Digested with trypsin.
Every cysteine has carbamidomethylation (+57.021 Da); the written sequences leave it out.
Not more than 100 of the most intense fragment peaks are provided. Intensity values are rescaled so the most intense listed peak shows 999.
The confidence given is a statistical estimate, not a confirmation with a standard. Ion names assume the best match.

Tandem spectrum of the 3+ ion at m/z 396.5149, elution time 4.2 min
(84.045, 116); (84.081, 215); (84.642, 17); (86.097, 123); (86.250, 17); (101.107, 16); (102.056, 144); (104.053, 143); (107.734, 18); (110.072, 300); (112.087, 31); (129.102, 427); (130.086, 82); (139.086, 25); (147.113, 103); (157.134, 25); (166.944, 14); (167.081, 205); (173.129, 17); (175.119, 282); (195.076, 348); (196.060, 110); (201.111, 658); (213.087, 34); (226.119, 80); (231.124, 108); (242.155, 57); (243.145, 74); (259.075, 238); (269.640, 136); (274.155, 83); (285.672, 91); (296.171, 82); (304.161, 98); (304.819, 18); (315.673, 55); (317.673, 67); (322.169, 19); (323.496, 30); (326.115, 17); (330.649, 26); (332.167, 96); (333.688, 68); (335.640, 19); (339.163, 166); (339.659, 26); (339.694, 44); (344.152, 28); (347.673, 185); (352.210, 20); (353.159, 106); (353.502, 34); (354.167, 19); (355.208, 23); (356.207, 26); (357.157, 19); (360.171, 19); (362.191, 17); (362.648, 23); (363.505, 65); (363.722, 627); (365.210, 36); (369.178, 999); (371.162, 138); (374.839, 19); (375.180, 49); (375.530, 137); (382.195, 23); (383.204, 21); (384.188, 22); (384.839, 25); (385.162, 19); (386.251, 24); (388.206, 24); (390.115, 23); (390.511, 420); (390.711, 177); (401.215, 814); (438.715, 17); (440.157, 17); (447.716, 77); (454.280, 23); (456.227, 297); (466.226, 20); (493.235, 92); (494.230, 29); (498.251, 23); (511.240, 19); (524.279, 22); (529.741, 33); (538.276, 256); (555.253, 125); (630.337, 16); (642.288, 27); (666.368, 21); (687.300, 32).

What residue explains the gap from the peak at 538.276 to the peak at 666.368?
The spacing of 128.092 matches lysine (K), whose residue mass is 128.095.

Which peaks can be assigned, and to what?
y1 +R = 175.12, y2 +E = 304.16, y3 +P = 401.22, y3(2+) = 201.11, y4 +H = 538.28, y4(2+) = 269.64, y5 +K = 666.37, y5(2+) = 333.69, y6(2+) +N = 390.71, y7(2+) +M = 456.23, y8(3+) +M(+15.99) = 353.50, y3-H2O = 383.20, y3-NH3 = 384.19, y6-NH3(2+) = 382.20, y7-NH3(2+) = 447.72, b2-CH4SO = 213.09, b2-H2O = 259.08, b3-H2O = 390.12, b6-H2O(2+) = 385.16, a1 = 102.06, p-CH4SO(3+) = 375.18, p-H2O(3+) = 390.51, internal NK = 243.15, E-H2O immonium = 84.05, K-NH3 immonium = 84.08, K immonium = 101.11, M immonium = 104.05, H immonium = 110.07, R-NH3 immonium = 112.09

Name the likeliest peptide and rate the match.
EM(+15.99)MNKHPER (98%)